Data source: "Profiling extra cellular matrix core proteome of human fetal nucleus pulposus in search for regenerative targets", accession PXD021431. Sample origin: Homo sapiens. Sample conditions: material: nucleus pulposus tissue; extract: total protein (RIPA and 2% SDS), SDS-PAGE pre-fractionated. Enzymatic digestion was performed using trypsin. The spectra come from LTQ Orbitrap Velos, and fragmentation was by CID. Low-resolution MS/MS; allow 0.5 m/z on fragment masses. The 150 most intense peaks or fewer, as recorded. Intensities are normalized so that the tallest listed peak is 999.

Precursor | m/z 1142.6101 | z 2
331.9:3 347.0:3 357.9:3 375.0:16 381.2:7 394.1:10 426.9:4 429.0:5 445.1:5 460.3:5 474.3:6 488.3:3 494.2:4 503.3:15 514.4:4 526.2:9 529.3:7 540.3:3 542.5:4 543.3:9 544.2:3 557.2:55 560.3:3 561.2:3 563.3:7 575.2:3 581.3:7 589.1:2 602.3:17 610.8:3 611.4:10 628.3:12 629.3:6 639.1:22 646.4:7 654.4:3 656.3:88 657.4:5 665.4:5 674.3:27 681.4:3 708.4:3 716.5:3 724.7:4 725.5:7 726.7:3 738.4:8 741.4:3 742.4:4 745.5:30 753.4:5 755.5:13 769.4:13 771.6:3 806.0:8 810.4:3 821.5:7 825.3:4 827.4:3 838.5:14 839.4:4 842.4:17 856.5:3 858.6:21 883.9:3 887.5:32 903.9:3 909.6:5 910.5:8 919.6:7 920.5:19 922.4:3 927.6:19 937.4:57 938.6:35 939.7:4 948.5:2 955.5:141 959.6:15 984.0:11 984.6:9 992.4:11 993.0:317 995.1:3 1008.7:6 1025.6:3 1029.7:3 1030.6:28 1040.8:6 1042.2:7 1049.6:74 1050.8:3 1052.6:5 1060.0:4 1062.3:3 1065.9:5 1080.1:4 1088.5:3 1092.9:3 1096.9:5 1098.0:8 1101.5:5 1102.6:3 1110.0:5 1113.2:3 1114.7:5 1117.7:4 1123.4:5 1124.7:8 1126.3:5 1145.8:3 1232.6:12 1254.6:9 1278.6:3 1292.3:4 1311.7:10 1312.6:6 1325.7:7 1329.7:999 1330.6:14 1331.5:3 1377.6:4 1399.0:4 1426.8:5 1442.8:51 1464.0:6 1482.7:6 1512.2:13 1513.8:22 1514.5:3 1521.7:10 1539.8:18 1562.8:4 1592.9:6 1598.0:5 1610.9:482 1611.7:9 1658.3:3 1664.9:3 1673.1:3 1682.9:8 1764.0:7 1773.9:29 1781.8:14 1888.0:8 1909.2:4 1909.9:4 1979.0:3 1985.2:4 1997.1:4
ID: VSLPNYPAIPSDATLE[Methyl]VQSLR
Estimated probability: 0.90
PTMs: methylation on E16
Chemical formula: C102H166N26O33
Theoretical neutral mass: 2283.2111 Da
Precursor mass error: -2.4 ppm
Intensity explained: 73%
Backbone bonds with an ion: 10 of 20
Organism: Homo sapiens
Precursor neutral mass: 2283.206 Da
Order not shown by the fragments: V1-S2, P4-N5, P10-D12, A13-T14, E16-R21
Ions assigned:
- 656.3: b6-H2O
- 674.3: b6
- 745.5: y6
- 858.6: y7
- 887.5: y16++
- 937.4: b9-H2O
- 955.5: b9
- 993.0: y18++
- 1030.6: y9
- 1049.6: y19++
- 1329.7: y12
- 1330.6: y12 M+1
- 1442.8: y13
- 1513.8: y14
- 1610.9: y15
- 1773.9: y16